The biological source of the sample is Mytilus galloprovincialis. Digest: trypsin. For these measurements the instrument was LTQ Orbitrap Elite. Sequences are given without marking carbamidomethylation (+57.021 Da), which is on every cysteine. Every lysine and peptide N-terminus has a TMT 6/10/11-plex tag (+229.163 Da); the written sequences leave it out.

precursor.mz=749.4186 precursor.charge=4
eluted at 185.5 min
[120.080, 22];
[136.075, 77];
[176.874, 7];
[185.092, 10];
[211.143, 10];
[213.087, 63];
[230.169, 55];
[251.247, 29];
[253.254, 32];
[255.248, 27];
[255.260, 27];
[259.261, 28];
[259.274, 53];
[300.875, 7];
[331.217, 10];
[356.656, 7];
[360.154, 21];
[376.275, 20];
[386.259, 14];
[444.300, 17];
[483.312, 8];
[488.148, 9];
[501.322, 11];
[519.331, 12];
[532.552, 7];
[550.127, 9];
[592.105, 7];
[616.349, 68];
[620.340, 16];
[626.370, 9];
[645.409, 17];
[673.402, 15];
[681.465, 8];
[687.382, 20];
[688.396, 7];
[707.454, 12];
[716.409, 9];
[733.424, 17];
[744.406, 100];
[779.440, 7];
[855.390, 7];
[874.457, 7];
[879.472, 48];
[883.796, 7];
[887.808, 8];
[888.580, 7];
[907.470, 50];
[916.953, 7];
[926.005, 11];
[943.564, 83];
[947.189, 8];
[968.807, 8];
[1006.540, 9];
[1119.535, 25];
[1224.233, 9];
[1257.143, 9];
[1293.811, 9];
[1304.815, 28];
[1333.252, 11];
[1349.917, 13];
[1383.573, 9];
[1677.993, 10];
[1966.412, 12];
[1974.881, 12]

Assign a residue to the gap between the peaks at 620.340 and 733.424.
Here the gap is 113.084, a match for leucine or isoleucine (L/I) with its residue mass of 113.084.

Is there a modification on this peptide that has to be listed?
Yes. What should be reported: deamidation on N4.

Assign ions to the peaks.
376.28 y1 +K | 620.34 y3 +ED | 733.42 y4 +L | 943.56 y6 +PI | 707.45 y8(2+) +IK | 331.22 b1 +T | 444.30 b2 +I | 501.32 b3 +G | 616.35 b4 +N(+0.98) | 687.38 b5 +A | 744.41 b6 +G | 907.47 b7 +Y | 483.31 b3-H2O | 716.41 a6 | 879.47 a7 | 185.09 int(PD-CO) | 211.14 int(PI) | 213.09 int(PD) | 360.15 int(PDF) | 673.40 int(SDIK) | 120.08 F immonium | 136.08 Y immonium | 230.17 whole tag

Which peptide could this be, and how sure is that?
TIGN(+0.98)AGYPDFISDIKPILEDK
Certainty: 0.99
Next best: none in contention